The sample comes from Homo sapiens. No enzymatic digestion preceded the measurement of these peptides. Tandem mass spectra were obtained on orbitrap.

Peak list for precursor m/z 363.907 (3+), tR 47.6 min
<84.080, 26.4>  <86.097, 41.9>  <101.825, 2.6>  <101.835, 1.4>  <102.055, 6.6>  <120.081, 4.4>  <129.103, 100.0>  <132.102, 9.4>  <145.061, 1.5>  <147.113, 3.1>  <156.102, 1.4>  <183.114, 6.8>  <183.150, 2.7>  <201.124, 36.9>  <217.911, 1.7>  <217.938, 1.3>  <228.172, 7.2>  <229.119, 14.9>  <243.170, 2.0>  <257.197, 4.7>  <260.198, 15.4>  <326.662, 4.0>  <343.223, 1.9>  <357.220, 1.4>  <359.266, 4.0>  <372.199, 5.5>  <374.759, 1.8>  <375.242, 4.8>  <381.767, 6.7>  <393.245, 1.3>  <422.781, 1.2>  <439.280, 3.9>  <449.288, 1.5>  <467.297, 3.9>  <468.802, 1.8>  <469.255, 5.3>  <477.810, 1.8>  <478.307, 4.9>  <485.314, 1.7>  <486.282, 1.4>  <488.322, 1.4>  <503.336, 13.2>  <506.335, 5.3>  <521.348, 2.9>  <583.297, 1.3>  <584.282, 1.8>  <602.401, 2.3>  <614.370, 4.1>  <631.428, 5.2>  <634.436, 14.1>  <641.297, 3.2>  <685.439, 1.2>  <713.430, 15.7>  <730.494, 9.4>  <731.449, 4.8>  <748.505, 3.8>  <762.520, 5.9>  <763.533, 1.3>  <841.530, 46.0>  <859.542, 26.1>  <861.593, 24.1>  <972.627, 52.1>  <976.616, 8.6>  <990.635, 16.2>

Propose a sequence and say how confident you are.
VEVKKFVKI
Match confidence: confident, 99%
Alternative assignments: nothing close

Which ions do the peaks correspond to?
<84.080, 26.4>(imm(K-NH3))  <86.097, 41.9>(imm(L/I))  <101.825, 2.6>(n/a)  <101.835, 1.4>(n/a)  <102.055, 6.6>(imm(E))  <120.081, 4.4>(imm(F))  <129.103, 100.0>(n/a)  <132.102, 9.4>(y1+)  <145.061, 1.5>(n/a)  <147.113, 3.1>(n/a)  <156.102, 1.4>(n/a)  <183.114, 6.8>(n/a)  <183.150, 2.7>(n/a)  <201.124, 36.9>(a2+)  <217.911, 1.7>(n/a)  <217.938, 1.3>(n/a)  <228.172, 7.2>(internal VK)  <229.119, 14.9>(b2+)  <243.170, 2.0>(y2-NH3+)  <257.197, 4.7>(internal KK)  <260.198, 15.4>(y2+)  <326.662, 4.0>(n/a)  <343.223, 1.9>(n/a)  <357.220, 1.4>(b6-H2O++)  <359.266, 4.0>(y3+)  <372.199, 5.5>(n/a)  <374.759, 1.8>(n/a)  <375.242, 4.8>(internal KFV)  <381.767, 6.7>(y6++)  <393.245, 1.3>(n/a)  <422.781, 1.2>(n/a)  <439.280, 3.9>(n/a)  <449.288, 1.5>(n/a)  <467.297, 3.9>(n/a)  <468.802, 1.8>(n/a)  <469.255, 5.3>(n/a)  <477.810, 1.8>(n/a)  <478.307, 4.9>(n/a)  <485.314, 1.7>(n/a)  <486.282, 1.4>(n/a)  <488.322, 1.4>(y4-H2O+)  <503.336, 13.2>(internal VKKF)  <506.335, 5.3>(y4+)  <521.348, 2.9>(n/a)  <583.297, 1.3>(n/a)  <584.282, 1.8>(n/a)  <602.401, 2.3>(n/a)  <614.370, 4.1>(n/a)  <631.428, 5.2>(n/a)  <634.436, 14.1>(y5+)  <641.297, 3.2>(n/a)  <685.439, 1.2>(n/a)  <713.430, 15.7>(b6-H2O+)  <730.494, 9.4>(n/a)  <731.449, 4.8>(b6+)  <748.505, 3.8>(n/a)  <762.520, 5.9>(y6+)  <763.533, 1.3>(n/a)  <841.530, 46.0>(n/a)  <859.542, 26.1>(n/a)  <861.593, 24.1>(y7+)  <972.627, 52.1>(y8-H2O+)  <976.616, 8.6>(n/a)  <990.635, 16.2>(y8+)

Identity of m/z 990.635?
m/z 990.635 is labelled y8+, which refers to the last 8 residues (EVKKFVKI), charge 1+.

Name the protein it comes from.
Splicing factor 3A subunit 2 (SF3A2, Q15428), residues 104 to 112.

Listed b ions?
b2 and b6.